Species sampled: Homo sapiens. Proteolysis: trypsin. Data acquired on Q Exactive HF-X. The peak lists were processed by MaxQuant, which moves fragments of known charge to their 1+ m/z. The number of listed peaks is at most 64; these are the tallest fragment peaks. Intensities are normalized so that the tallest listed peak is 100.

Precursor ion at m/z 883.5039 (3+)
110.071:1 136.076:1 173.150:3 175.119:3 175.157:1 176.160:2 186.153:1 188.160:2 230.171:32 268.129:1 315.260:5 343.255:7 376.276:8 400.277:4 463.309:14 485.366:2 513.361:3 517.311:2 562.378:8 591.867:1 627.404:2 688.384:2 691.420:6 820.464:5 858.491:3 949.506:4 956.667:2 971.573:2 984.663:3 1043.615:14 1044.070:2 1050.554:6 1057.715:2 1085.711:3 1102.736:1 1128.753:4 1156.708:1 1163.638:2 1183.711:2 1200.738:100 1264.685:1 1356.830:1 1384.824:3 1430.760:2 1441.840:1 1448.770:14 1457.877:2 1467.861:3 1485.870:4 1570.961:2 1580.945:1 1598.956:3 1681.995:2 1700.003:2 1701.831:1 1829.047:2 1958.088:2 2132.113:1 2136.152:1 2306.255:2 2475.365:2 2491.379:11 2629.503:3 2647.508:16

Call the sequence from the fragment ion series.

Precursor record: m/z 883.5039 | charge 3+ | neutral mass 2647.490 Da.

y ladder as read from the C-terminus, with water plus a proton (19.018) as the base:
y1 376.276: +357.258 = K(+229.16)
y2 463.309: +87.033 = S
y3 562.378: +99.069 = V
y4 691.420: +129.042 = E
y5 820.464: +129.044 = E
y6 949.506: +129.042 = E
y7 1050.554: +101.048 = T
y8 1163.638: +113.084 = L/I
y9 1264.685: +101.047 = T
y11 1448.770: +184.085 = a gap that may be P + S (this step gives no order)
y? 2136.152: +687.382 = an open gap
y? 2306.255: +170.103 = a gap that may be A + V, or G + L/I (this step gives no order)
Gap from the last y ion to MH+: 342.24 = L/I with the terminal +229.16

In the b series, reading runs from the N-terminus and begins at a proton (1.007):
b1 343.255: +342.248 = L/I with the terminal +229.16
b2 400.277: +57.022 = G
b3 513.361: +113.084 = L/I
b4 627.404: +114.043 = N
b5 984.663: +357.259 = K(+229.16)
b6 1085.711: +101.048 = T
b7 1200.738: +115.027 = D
b9 1384.824: +184.086 = a gap that may be P + S (this step gives no order)
b10 1485.870: +101.046 = T
b11 1598.956: +113.086 = L/I
b12 1700.003: +101.047 = T
b13 1829.047: +129.044 = E
b14 1958.088: +129.041 = E

These singly charged ions give only part of the sequence: [+229.1629]-LGLNK[+229.1629]TD<184.086>TLTEEEVSK[+229.1629]. L = Leu or Ile.

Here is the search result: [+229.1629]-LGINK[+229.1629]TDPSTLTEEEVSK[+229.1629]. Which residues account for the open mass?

PS accounts for the 184.086 gap (calc. 184.085).
The peptide's calculated mass is 2647.489 Da.

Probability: 99%
Explained peaks: 1200.738 is b(7), 230.171 is intact tag, 463.309 is y(2), 1448.770 is y(11), 376.276 is y(1), 562.378 is y(3), 343.255 is b(1), 1050.554 is y(7), 691.420 is y(4), 315.260 is a(1), 820.464 is y(5), 1485.870 is b(10), 400.277 is b(2), 949.506 is y(6), 1085.711 is b(6), 1467.861 is b(10)-H2O, 984.663 is b(5), 1598.956 is b(11), 1384.824 is b(9), 513.361 is b(3), 1958.088 is b(14), 1829.047 is b(13), 1700.003 is b(12), 1457.877 is a(10), 1183.711 is b(7)-NH3, 1163.638 is y(8), 1044.070 is b(15)++, 1430.760 is y(11)-H2O, 627.404 is b(4), 2306.255 is y(17), 1570.961 is a(11), 1681.995 is b(12)-H2O, 688.384 is NK[+229.1629]TD internal, 956.667 is a(5), 485.366 is a(3), 1057.715 is a(6), 1356.830 is a(9), 1580.945 is b(11)-H2O, 1264.685 is y(9), 591.867 is b(7)-H2O++, 2136.152 is y(15)